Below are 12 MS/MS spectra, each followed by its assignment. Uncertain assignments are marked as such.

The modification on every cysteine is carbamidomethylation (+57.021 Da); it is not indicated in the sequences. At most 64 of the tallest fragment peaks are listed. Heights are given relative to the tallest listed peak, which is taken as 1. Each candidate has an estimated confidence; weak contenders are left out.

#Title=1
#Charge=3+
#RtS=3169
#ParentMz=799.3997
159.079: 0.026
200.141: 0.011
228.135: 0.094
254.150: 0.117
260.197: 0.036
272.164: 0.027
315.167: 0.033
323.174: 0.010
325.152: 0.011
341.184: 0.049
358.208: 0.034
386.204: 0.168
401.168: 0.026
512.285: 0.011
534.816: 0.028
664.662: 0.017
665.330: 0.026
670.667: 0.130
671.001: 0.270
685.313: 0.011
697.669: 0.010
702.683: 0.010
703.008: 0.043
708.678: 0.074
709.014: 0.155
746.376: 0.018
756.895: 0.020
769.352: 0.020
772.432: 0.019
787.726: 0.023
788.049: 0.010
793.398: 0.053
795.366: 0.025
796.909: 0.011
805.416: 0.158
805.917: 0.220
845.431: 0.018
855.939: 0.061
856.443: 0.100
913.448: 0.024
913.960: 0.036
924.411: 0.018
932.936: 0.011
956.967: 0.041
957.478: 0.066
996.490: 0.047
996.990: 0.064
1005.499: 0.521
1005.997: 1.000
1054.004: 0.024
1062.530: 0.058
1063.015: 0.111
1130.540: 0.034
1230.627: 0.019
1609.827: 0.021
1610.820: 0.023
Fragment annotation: y2 +LK 260.197 | y4 +HD 512.285 | y6 +FL 772.432 | y9 +NED 1130.540 | y13 2+ 756.895 | y14 +P 1609.827 | y14 2+ 805.416 | y15 2+ +T 855.939 | y16 2+ +D 913.448 | y17 2+ +S 956.967 | y18 2+ +P 1005.499 | y19 2+ +N 1062.530 | y19 3+ 708.678 | y20 3+ +L 746.376 | b2 +AS 159.079 | b3 +L 272.164 | b4 +N 386.204 | b7 +PSD 685.313 | y14-NH3 2+ 796.909 | y18-H2O 2+ 996.490 | y18-NH3 2+ 996.990 | y19-NH3 2+ 1054.004 | b3-H2O 254.150 | a4 358.208 | precursor-NH3 3+ 793.398 | int(SLN) 315.167 | int(PSDT) 401.168 | y19 3+ iso1 709.014 | y14 2+ iso1 805.917 | y15 2+ iso1 856.443 | y18 2+ iso1 1005.997 | y14 iso1 1610.820
Ranking:
* ASLNPSDTPPSVVNEDFLHDLK with an M+1 precursor - 90%

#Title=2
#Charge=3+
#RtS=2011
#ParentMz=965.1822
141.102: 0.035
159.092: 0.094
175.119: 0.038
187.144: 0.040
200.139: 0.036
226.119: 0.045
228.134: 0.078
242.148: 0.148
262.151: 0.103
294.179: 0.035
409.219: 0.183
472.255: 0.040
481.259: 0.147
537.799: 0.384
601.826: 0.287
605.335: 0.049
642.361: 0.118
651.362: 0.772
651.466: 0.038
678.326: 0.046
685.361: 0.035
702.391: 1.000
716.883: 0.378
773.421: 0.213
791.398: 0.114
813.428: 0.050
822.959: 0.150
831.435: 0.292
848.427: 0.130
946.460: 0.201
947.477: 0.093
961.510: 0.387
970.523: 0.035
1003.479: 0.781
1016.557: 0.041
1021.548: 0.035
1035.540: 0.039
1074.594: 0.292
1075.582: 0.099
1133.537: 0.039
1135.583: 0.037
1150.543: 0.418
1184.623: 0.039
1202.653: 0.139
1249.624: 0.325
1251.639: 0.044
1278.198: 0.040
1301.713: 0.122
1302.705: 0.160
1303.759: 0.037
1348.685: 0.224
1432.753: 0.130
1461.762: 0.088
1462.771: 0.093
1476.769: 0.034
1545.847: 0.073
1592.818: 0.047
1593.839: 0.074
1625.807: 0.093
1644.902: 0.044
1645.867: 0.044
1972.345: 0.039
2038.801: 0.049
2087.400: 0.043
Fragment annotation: y1 +R 175.119 | y2 +S 262.151 | y3 +F 409.219 | y5 +PV 605.335 | y6 +P 702.391 | y7 +E 831.435 | y8 +D 946.460 | y9 +G 1003.479 | y10 +F 1150.543 | y11 +V 1249.624 | y12 +V 1348.685 | y13 +I 1461.762 | y14 +M 1592.818 | b6 678.326 | b7 +L 791.398 | b8 +G 848.427 | b9 +L 961.510 | b9 2+ 481.259 | b10 +I 1074.594 | b10 2+ 537.799 | b11 +Q 1202.653 | b11 2+ 601.826 | b12 +V 1301.713 | b12 2+ 651.362 | b13 +M 1432.753 | b13 2+ 716.883 | b14 +I 1545.847 | b14 2+ 773.421 | b15 +V 1644.902 | b15 2+ 822.959 | y6-NH3 685.361 | y7-H2O 813.428 | y10-NH3 1133.537 | b9-H2O 2+ 472.255 | b11-H2O 1184.623 | b12-H2O 2+ 642.361 | int(QV-CO) 200.139 | int(PQ) 226.119 | int(QV) 228.134 | int(IQ) 242.148 | int(PPV) 294.179 | b12 iso1 1302.705 | y13 iso1 1462.771
Ranking:
* HPQSDLLGLIQVMIVVFGDEPPVFSR - 99%

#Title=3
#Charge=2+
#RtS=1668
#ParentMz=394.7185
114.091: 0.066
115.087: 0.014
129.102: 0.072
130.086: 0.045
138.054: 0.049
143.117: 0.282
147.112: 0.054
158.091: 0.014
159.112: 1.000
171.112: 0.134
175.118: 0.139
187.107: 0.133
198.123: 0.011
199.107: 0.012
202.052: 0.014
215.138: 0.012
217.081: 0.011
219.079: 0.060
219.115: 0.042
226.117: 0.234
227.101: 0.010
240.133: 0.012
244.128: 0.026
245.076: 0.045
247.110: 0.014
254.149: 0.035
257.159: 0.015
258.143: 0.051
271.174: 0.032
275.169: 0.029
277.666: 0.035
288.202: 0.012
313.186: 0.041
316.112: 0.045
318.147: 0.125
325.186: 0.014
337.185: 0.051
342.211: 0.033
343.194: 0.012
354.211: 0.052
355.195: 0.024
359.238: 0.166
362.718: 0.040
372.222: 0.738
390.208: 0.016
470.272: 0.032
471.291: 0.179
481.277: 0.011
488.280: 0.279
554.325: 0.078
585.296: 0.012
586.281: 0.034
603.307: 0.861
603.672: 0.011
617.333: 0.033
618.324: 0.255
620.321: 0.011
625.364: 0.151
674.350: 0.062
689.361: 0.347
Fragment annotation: y1 +K 147.112 | y2 +Q 275.169 | y3 +P 372.222 | y4 +V 471.291 | y5 +M[Oxidation] 618.324 | y6 +A 689.361 | b2 +VA 171.112 | b3 +M[Oxidation] 318.147 | y1-H2O 129.102 | y1-NH3 130.086 | y2-H2O 257.159 | y2-NH3 258.143 | y3-H2O 354.211 | y3-NH3 355.195 | y5-CH4SO 554.325 | y6-CH4SO 625.364 | b3-CH4SO 254.149 | a2 143.117 | precursor-CH4SO 2+ 362.718 | int(VPQ) 325.186
Ranking:
* VAM[Oxidation]VPQK - 99%

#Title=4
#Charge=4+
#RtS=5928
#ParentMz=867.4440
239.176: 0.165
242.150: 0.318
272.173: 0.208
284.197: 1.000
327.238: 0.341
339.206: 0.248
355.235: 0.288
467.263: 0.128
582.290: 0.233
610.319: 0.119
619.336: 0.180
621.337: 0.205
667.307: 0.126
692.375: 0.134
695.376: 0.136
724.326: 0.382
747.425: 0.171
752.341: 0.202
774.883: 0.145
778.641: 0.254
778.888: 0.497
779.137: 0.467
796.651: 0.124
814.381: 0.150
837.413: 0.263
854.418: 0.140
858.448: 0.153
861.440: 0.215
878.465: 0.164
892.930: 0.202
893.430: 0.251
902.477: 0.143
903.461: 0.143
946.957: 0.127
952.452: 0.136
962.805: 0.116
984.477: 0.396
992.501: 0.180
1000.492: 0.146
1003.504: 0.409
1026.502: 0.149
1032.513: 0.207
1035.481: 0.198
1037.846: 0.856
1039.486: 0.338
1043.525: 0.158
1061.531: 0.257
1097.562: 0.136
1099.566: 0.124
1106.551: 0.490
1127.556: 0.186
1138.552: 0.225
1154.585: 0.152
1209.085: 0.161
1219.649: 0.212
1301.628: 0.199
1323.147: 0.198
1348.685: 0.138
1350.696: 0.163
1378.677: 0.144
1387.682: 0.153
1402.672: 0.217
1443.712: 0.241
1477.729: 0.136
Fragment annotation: y5 619.336 | y6 +K 747.425 | y7 +M 878.465 | y8 +N 992.501 | y9 +N 1106.551 | y10 +I 1219.649 | y10 2+ 610.319 | y11 +E 1348.685 | y12 +E 1477.729 | y14 2+ +TE 854.418 | y19 2+ 1127.556 | y20 2+ +Y 1209.085 | y22 2+ +DL 1323.147 | y24 2+ +IQ 1443.712 | y24 3+ 962.805 | y26 3+ +PQ 1037.846 | y27 3+ +A 1061.531 | b3 +LGL 284.197 | b4 +A 355.235 | b27 3+ 1026.502 | y7-NH3 861.440 | y23-NH3 2+ 1378.677 | a4 327.238 | int(GLA) 242.150 | int(PQI) 339.206 | int(PQIQ) 467.263 | int(PQIQD) 582.290 | int(PQIQDL) 695.376
Ranking:
* LGLAPQIQDLYGKVDFTEEEINNMKTELEK with an M+1 precursor - 90%

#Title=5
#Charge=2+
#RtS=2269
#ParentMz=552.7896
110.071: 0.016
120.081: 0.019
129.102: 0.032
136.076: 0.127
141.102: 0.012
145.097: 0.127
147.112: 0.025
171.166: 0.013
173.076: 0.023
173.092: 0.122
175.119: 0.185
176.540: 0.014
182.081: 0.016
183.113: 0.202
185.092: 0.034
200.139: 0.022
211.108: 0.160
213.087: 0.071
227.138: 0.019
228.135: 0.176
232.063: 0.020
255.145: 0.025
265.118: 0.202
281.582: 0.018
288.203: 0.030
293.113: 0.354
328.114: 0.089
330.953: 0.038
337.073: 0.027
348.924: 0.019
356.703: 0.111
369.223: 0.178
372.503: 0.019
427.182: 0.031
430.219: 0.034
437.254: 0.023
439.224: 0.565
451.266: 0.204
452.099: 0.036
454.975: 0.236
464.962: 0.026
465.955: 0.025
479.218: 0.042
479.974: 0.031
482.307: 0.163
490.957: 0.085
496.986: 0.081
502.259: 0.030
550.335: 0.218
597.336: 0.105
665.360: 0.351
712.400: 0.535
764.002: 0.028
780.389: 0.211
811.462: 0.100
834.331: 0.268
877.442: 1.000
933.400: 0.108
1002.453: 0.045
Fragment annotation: y1 +R 175.119 | y2 +I 288.203 | y3 +Y 451.266 | y4 +V 550.335 | y5 +D 665.360 | y6 +D 780.389 | y7 +P 877.442 | y7 2+ 439.224 | b2 +LN 228.135 | y7-H2O 2+ 430.219 | b2-NH3 211.108 | a2 200.139 | int(PD-CO) 185.092 | int(PD) 213.087 | int(PDD) 328.114 | int(PDDV) 427.182 | Y immonium 136.076
Ranking:
* LNPDDVYIR - 99%

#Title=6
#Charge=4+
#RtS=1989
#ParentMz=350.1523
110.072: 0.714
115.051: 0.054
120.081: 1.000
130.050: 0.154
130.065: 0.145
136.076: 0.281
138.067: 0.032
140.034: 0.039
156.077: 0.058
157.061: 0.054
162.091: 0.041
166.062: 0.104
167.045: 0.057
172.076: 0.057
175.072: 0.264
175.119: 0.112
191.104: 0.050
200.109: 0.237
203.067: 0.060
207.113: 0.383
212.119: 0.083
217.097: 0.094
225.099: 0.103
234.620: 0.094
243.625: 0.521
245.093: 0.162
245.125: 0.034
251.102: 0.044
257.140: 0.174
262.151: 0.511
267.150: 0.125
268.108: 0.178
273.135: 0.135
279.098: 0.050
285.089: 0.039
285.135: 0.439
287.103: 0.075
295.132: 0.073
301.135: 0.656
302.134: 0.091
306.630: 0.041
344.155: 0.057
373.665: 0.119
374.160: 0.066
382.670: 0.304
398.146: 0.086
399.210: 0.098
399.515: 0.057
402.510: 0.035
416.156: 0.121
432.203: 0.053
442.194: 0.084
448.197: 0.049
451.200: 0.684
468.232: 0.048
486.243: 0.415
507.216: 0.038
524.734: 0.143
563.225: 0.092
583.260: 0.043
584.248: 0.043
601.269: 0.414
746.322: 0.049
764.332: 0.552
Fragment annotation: y1 +R 175.119 | y2 +S 262.151 | y3 +H 399.210 | y3 2+ 200.109 | y4 +S 486.243 | y4 2+ 243.625 | y5 +D 601.269 | y5 2+ 301.135 | y6 +Y 764.332 | y6 2+ 382.670 | y7 2+ +H 451.200 | y8 2+ +F 524.734 | b2 +N[Deamidated]S 203.067 | y2-NH3 245.125 | y3-H2O 2+ 191.104 | y4-H2O 468.232 | y4-H2O 2+ 234.620 | y5-H2O 583.260 | y5-NH3 584.248 | y6-H2O 746.322 | y6-H2O 2+ 373.665 | y6-NH3 2+ 374.160 | y7-H2O 2+ 442.194 | a2 175.072 | int(SH) 225.099 | int(YD-CO) 251.102 | int(FH-CO) 257.140 | int(YD) 279.098 | int(FH) 285.135 | int(HYD) 416.156 | int(FFH) 432.203 | int(FHY) 448.197 | int(FHYD) 563.225 | H immonium 110.072 | F immonium 120.081 | Y immonium 136.076
Ranking:
* N[Deamidated]SFFHYDSHSR - 99%

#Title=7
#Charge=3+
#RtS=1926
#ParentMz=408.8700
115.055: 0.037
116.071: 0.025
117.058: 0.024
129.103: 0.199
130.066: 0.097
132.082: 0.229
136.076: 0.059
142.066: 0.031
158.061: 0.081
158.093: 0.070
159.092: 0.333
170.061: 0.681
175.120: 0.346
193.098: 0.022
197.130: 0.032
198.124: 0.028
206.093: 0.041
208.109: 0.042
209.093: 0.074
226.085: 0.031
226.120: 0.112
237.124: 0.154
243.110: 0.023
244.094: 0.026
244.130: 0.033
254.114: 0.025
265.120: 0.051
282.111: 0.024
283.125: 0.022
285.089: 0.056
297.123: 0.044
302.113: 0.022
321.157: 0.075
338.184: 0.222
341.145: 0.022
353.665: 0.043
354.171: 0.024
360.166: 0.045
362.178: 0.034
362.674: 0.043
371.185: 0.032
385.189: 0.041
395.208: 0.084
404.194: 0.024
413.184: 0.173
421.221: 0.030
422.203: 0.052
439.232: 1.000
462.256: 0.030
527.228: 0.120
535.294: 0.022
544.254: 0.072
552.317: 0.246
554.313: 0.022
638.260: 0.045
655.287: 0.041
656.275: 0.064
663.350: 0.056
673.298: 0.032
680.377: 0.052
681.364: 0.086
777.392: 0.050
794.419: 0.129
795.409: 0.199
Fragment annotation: y1 +R 175.120 | y2 +Y 338.184 | y3 +T 439.232 | y4 +I 552.317 | y5 +Q[Deamidated] 681.364 | y6 +N 795.409 | y7 2+ +K 462.256 | b2 +WD 302.113 | b4 +KN 544.254 | b5 +Q[Deamidated] 673.298 | y1-NH3 158.093 | y2-NH3 321.157 | y3-H2O 421.221 | y3-NH3 422.203 | y4-NH3 535.294 | y5-H2O 663.350 | y6-H2O 777.392 | b3-NH3 413.184 | b4-NH3 527.228 | b5-H2O 655.287 | b5-NH3 656.275 | int(TY-CO) 237.124 | int(NQ[Deamidated]) 244.094 | int(DK) 244.130 | int(TY) 265.120 | Y immonium 136.076 | W immonium 159.092
Ranking:
* WDKNQ[Deamidated]ITYR - 75%
* WDKN[Deamidated]QITYR - 10%
The site of the modification is ambiguous.

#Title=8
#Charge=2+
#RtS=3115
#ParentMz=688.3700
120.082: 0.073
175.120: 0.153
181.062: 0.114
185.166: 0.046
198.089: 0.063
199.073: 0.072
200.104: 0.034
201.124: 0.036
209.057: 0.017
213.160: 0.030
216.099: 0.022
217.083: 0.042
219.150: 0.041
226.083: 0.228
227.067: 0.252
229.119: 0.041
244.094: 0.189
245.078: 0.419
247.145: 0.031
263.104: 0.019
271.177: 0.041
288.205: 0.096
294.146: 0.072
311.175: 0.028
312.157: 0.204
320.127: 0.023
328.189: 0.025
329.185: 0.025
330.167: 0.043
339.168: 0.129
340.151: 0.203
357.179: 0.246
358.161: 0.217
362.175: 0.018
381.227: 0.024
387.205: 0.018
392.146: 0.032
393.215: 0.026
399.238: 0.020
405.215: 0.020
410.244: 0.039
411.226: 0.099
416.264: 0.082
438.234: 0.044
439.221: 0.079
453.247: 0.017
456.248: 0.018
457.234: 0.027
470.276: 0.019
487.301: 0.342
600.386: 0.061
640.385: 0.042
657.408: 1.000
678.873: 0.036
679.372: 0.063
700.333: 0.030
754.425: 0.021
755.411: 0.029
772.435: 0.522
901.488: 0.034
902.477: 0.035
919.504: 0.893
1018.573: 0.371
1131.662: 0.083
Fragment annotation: y1 +R 175.120 | y2 +I 288.205 | y3 +Q 416.264 | y4 +A 487.301 | y5 +I 600.386 | y6 +G 657.408 | y7 +D 772.435 | y8 +F 919.504 | y9 +V 1018.573 | y10 +I 1131.662 | b2 +QD 244.094 | b3 +I 357.179 | b4 +V 456.248 | y2-NH3 271.177 | y3-NH3 399.238 | y4-NH3 470.276 | y6-NH3 640.385 | y7-H2O 754.425 | y7-NH3 755.411 | y8-H2O 901.488 | y8-NH3 902.477 | b2-H2O 226.083 | b2-NH3 227.067 | b3-H2O 339.168 | b3-NH3 340.151 | b4-H2O 438.234 | b4-NH3 439.221 | b6-H2O 700.333 | a2 216.099 | a3 329.185 | precursor-H2O 2+ 678.873 | int(IV-CO) 185.166 | int(AQ) 200.104 | int(DI-CO) 201.124 | int(IV) 213.160 | int(VF-CO) 219.150 | int(DI) 229.119 | int(VF) 247.145 | int(FD) 263.104 | int(FDG) 320.127 | int(DIV) 328.189 | int(VFD) 362.175 | F immonium 120.082 | precursor-H2O 2+ iso1 679.372
Ranking:
* QDIVFDGIAQIR with an M+1 precursor - 90%

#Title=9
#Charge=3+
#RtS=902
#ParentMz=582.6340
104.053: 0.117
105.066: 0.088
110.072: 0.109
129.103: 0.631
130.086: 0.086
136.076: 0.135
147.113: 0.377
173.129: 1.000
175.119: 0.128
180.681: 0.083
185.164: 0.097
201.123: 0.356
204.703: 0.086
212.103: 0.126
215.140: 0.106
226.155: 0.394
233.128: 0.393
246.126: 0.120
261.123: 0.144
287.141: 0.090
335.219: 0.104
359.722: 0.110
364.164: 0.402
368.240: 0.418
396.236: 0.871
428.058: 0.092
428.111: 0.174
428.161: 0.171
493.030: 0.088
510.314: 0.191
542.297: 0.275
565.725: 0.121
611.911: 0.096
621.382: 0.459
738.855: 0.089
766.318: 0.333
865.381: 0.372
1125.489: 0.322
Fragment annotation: y1 +K 147.113 | y3 +CG 364.164 | y6 +CLE 766.318 | y7 +V 865.381 | y9 +PY 1125.489 | b4 396.236 | b6 +PK 621.382 | b7 2+ +P 359.722 | y1-H2O 129.103 | y1-NH3 130.086 | a4 368.240 | Y immonium 136.076
Ranking:
* RAPAPKPYVCLECGK - 99%

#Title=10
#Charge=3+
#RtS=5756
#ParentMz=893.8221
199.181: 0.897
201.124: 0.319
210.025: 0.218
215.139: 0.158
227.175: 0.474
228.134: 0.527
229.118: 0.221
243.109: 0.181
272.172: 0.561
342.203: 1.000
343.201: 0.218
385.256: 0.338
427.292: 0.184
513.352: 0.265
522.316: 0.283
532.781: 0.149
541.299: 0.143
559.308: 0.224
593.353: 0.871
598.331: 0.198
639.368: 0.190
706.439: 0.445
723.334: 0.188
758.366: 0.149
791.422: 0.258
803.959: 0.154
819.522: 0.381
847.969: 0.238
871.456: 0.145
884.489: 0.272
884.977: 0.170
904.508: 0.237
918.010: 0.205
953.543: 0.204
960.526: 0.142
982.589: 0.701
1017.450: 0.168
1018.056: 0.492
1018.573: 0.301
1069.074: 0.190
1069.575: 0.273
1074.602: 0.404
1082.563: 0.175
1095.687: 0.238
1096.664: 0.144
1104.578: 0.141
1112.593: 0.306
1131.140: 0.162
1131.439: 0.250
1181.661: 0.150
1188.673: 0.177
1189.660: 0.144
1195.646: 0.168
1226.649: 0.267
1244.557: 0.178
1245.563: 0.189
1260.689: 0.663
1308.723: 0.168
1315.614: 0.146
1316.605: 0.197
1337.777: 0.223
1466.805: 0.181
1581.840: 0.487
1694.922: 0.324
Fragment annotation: y2 +PR 272.172 | y3 +L 385.256 | y4 +H 522.316 | y5 +A 593.353 | y6 +I 706.439 | y7 +L 819.522 | y8 +Y 982.589 | y11 +NQL 1337.777 | y12 +E 1466.805 | y13 +D 1581.840 | y13 2+ 791.422 | y14 +I 1694.922 | y14 2+ 847.969 | y15 2+ +L 904.508 | y18 2+ +SNQ 1069.074 | y19 2+ +S 1112.593 | y21 2+ +DL 1226.649 | b2 +LL 227.175 | b3 +D 342.203 | b8 871.456 | b21-NH3 2+ 1195.646 | a2 199.181 | int(LS) 201.124 | int(LD) 229.118 | int(NQ) 243.109 | y18 2+ iso1 1069.575
Ranking:
* LLDLSSNQLIDENQLYLIAHLPR with an M+1 precursor - 90%

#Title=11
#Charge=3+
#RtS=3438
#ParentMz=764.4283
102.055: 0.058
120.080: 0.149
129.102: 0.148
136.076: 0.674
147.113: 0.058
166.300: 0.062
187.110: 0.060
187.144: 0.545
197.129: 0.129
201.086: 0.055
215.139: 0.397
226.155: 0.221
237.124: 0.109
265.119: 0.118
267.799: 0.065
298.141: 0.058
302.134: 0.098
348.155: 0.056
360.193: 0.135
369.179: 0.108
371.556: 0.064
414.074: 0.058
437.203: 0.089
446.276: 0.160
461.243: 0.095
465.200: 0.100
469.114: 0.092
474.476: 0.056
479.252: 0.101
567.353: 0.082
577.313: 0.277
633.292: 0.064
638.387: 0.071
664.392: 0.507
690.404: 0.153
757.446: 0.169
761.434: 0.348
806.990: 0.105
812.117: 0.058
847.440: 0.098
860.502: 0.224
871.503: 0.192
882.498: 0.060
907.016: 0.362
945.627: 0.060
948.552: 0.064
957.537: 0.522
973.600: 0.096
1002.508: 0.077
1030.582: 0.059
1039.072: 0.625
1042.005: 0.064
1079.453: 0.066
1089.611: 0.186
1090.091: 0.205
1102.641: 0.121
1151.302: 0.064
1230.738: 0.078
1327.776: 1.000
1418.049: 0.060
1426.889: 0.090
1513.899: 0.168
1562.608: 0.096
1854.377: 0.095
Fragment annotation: y4 446.276 | y5 +M 577.313 | y6 +L 690.404 | y7 +A 761.434 | y8 +V 860.502 | y9 +L 973.600 | y10 +E 1102.641 | y11 +K 1230.738 | y12 +P 1327.776 | y12 2+ 664.392 | y14 +SV 1513.899 | y14 2+ 757.446 | y15 2+ +V 806.990 | y16 2+ +E 871.503 | y17 2+ +A 907.016 | y18 2+ +T 957.537 | y19 2+ +Y 1039.072 | y20 2+ +T 1089.611 | b2 +LT 215.139 | b4 +YT 479.252 | y18-H2O 2+ 948.552 | y19-NH3 2+ 1030.582 | b2-H2O 197.129 | b3-H2O 360.193 | b4-H2O 461.243 | b8-H2O 847.440 | a2 187.144 | int(VS) 187.110 | int(AE) 201.086 | int(PK) 226.155 | int(TY-CO) 237.124 | int(TY) 265.119 | int(TAE) 302.134 | int(TYTA) 437.203 | int(YTAE) 465.200 | int(PKELV) 567.353 | int(PKELVA) 638.387 | E immonium 102.055 | Y immonium 136.076
Ranking:
* LTYTAEVSVPKELVALMSAIR - 99%

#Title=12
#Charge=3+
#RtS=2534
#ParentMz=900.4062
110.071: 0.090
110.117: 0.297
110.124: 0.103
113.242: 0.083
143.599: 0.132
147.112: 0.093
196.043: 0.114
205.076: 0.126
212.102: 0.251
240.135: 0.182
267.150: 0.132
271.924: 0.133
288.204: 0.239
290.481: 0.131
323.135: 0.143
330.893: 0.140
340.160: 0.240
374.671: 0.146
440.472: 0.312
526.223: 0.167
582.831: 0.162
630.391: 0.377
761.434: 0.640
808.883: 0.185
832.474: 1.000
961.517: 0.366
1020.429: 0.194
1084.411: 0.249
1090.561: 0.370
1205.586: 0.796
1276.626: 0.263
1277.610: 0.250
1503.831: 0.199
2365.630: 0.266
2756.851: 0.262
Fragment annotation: y2 +IR 288.204 | y5 +TQI 630.391 | y6 +M 761.434 | y7 +A 832.474 | y8 +E 961.517 | y9 +E 1090.561 | y10 +D 1205.586 | y11 +A 1276.626 | b2-H2O 240.135 | int(PN) 212.102 | int(PNQ) 340.160 | H immonium 110.071
Ranking:
* EKDSPHM[Oxidation]QDPNQADEEAMTQIIR - 90%

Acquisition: Organism of origin: Homo sapiens. The enzyme used for digestion was trypsin. The method of fragmentation was HCD.